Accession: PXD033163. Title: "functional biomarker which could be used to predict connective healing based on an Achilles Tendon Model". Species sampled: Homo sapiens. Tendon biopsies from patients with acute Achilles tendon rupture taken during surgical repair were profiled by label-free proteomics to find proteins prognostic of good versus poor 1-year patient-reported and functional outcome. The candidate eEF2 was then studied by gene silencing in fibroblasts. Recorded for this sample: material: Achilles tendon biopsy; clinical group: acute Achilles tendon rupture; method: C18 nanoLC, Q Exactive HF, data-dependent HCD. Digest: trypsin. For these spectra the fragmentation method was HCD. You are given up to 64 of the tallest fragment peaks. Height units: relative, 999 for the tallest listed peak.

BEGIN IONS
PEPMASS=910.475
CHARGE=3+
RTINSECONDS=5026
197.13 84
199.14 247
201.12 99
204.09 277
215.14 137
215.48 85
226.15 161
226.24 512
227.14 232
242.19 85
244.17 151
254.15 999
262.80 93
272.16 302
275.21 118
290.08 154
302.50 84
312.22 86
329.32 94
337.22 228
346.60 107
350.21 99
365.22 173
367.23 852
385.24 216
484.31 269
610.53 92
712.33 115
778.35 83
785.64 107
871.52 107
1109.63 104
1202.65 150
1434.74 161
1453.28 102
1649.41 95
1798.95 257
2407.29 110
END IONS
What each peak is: 275.21 is y2; 1202.65 is y11; 1434.74 is y13; 1798.95 is y17; 272.16 is b2; 385.24 is b3; 484.31 is b4; 254.15 is b2-H2O; 367.23 is b3-H2O; 244.17 is a2; 197.13 is internal TL-H2O; 215.14 is internal TL; 242.19 is internal LK; 290.08 is internal C(+57.02)E; 365.22 is internal PGPI
Match: (+57.02)-LTLVC(+57.02)ESAPGPITMDLTGDLEALKK [0.40]